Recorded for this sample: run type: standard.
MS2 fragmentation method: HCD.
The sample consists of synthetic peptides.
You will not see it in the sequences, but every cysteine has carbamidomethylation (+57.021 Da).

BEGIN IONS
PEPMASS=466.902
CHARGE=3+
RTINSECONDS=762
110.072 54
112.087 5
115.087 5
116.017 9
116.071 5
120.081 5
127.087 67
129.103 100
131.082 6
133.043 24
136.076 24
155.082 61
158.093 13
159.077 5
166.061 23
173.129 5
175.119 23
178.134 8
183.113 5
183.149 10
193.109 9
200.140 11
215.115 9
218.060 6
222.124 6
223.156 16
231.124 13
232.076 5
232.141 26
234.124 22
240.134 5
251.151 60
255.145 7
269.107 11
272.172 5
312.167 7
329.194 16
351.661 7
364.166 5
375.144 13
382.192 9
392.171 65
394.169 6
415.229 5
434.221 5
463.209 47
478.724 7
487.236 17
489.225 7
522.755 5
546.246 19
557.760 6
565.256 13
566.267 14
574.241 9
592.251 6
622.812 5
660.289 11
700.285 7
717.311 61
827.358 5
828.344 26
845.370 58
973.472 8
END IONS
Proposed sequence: GPLSAKQGNGCGPR - firm, 99%
PTMs: only the fixed ones | Chemical formula: C56H95N21O19S | Calculated mass: 1397.6834 Da | Matched intensity: 43% | Measured neutral mass: 1397.684 Da
Annotation: 112.087 -> Imm-R-NH3 | 127.087 -> a2 | 133.043 -> Imm-C(cam) | 155.082 -> b2 | 158.093 -> y1-NH3 | 175.119 -> y1 | 255.145 -> y2-NH3 | 272.172 -> y2 | 312.167 -> y3-NH3 | 329.194 -> y3 | 415.229 -> int SAKQ | 478.724 -> y9-NH3++ | 487.236 -> y9++ | 489.225 -> y4 | 522.755 -> y10++ | 546.246 -> y5 | 557.760 -> y11-NH3++ | 566.267 -> y11++ | 622.812 -> y12++ | 660.289 -> y6 | 700.285 -> y7-NH3 | 717.311 -> y7 | 828.344 -> y8-NH3 | 845.370 -> y8 | 973.472 -> y9